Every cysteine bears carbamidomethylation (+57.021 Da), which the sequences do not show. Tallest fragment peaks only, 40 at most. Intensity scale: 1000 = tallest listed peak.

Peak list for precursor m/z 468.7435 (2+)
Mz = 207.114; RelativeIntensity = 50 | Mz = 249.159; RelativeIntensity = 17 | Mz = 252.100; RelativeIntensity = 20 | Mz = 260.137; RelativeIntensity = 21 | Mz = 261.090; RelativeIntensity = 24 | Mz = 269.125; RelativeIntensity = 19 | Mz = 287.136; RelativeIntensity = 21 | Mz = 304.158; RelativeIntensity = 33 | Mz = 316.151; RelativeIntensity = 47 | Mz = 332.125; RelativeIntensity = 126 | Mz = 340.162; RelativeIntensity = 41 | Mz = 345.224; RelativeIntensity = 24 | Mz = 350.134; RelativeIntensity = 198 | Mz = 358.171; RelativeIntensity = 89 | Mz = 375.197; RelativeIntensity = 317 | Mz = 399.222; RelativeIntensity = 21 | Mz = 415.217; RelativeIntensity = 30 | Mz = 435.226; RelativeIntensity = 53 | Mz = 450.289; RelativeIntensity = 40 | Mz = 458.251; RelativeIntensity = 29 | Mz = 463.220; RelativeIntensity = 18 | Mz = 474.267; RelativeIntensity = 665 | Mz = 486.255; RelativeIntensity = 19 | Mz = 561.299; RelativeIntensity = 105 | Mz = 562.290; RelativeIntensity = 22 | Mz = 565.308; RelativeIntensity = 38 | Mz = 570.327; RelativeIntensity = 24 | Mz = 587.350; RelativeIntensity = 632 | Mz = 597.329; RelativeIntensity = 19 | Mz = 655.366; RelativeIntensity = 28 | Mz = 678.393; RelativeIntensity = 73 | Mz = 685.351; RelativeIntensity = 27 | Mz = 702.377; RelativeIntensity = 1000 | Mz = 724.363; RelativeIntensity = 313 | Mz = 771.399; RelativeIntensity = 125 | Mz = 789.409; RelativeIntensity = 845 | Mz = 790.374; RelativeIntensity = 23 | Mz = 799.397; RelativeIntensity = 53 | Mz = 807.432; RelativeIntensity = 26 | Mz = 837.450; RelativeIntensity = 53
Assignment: FSDLVAER [99%]
Formula: C41H65N11O14 | Backbone bonds with an ion: 6 of 7 | Protein: Ribosome-binding ATPase YchF (ychF, A0A0H3C709) | Position in protein: 221-228 | Order not shown by the fragments: E7-R8
Peak assignments: 207.114 -> a2 | 287.136 -> y2-NH3 | 304.158 -> y2 | 316.151 -> internal SDL | 332.125 -> b3-H2O | 350.134 -> b3 | 358.171 -> y3-NH3 | 375.197 -> y3 | 399.222 -> internal DLVA | 415.217 -> internal SDLV | 435.226 -> a4 | 463.220 -> b4 | 474.267 -> y4 | 562.290 -> b5 | 570.327 -> y5-NH3 | 587.350 -> y5 | 685.351 -> y6-NH3 | 702.377 -> y6 | 771.399 -> y7-H2O | 789.409 -> y7

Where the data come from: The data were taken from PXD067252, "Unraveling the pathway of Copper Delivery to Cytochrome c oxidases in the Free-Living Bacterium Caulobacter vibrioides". organism=Caulobacter vibrioides NA1000. Proteolysis: trypsin. Spectra from timsTOF Pro.